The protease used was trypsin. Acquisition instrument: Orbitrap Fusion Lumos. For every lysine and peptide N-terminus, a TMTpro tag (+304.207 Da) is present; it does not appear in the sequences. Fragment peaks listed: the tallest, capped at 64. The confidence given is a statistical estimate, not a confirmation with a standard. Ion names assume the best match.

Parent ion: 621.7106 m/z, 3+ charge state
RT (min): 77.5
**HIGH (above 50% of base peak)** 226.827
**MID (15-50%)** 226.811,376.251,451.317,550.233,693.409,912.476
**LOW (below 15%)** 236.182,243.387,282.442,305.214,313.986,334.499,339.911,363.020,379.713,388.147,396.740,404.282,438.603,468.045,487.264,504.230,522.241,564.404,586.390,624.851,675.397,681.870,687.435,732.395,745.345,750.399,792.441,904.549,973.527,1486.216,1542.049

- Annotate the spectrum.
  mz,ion
305.214,intact tag
376.251,b1
388.147,TGND internal
451.317,y1
564.404,y2
586.390,b3
687.435,b4
973.527,b7

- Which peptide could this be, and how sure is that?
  {"APLTGNDLAAALK": "99%"}

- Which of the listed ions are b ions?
  b1, b3, b4 and b7.

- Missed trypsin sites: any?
  Missed sites: 0.